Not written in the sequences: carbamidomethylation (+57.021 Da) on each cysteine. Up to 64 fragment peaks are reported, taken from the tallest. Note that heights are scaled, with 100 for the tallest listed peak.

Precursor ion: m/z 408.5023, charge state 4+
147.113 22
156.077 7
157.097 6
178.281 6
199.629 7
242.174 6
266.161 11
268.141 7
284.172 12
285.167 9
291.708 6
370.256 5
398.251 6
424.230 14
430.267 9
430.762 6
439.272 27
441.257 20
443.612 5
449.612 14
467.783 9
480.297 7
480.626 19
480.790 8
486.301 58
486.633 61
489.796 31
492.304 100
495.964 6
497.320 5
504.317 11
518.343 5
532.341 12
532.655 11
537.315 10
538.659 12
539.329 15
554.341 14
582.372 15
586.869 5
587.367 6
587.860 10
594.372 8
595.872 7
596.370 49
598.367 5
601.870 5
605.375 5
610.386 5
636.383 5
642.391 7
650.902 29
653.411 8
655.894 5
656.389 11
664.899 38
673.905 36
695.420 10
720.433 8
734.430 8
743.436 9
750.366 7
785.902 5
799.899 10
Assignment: [+43.0058]-IQRLVTPRVLQHK
ID confidence: 0.85
Alternatives: another sequence or form, 0.15
Molecular formula: C72H127N25O18; Monoisotopic mass: 1629.9791 Da; Cleavages seen: 8 of 12; Neutral mass: 1629.980 Da; Order taken from the database: Q2-R3, P7-L10
Explained peaks: {"y1": 147.113, "b1": 157.097, "y2-H2O": 266.161, "y2": 284.172, "int. QRL": 398.251, "b3-NH3": 424.230, "y7-NH3(2+)": 430.762, "y7(2+)": 439.272, "b3": 441.257, "y8-H2O(2+)": 480.790, "y8(2+)": 489.796, "y12(3+)": 492.304, "int. QRLV": 497.320, "b4-NH3": 537.315, "y9(2+)": 539.329, "b4": 554.341, "y10-H2O(2+)": 586.869, "y10-H2O(2+) isotope": 587.367, "int. PRVLQ": 594.372, "y10(2+)": 595.872, "b10-NH3(2+)": 601.870, "b10(2+)": 610.386, "b5-NH3": 636.383, "b5": 653.411, "b12-NH3(2+)": 734.430}

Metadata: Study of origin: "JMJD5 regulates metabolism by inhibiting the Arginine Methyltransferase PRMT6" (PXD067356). Species in the dataset: Homo sapiens and Mus musculus. Sample details: genotype: JMJD5 wild type. The proteins had been digested by trypsin. Acquisition details: instrument Orbitrap Fusion Lumos, fragmentation HCD.